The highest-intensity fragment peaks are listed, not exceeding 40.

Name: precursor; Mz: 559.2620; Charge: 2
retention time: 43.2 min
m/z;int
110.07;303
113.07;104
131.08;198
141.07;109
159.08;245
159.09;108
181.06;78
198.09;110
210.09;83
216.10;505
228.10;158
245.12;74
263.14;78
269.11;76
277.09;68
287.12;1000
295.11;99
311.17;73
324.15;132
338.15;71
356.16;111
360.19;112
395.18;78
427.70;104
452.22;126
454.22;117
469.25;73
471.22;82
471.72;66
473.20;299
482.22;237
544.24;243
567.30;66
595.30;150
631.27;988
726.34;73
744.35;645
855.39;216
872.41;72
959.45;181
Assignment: GTSQLSAWHM
Match probability: 99%
Next best: n/a
Modified residues: none; Elemental formula: C48H72N14O15S; Bonds covered: 7 of 9; Organism: Homo sapiens; Residues the ladder does not order: G1-T2, H9-M10
Peak annotations:
* 287.12 = y2
* 631.27 = y5
* 744.35 = y6
* 216.10 = internal SQ
* 110.07 = immonium H
* 473.20 = y3
* 159.08 = b2
* 544.24 = y4
* 482.22 = internal SAWH
* 855.39 = y7-NH3
* 131.08 = a2
* 959.45 = y8
* 228.10 = b3-H2O
* 324.15 = internal WH
* 356.16 = b4-H2O
* 198.09 = internal SQ-H2O
* 141.07 = b2-H2O
* 159.09 = immonium W
* 427.70 = y7-H2O^2+
* 471.22 = y8-H2O^2+
* 395.18 = internal AWH
* 269.11 = y2-H2O
* 726.34 = y6-H2O
* 469.25 = b5-H2O
* 872.41 = y7
* 471.72 = y8-NH3^2+

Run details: The material is from Homo sapiens. The peptide ions were fragmented by HCD.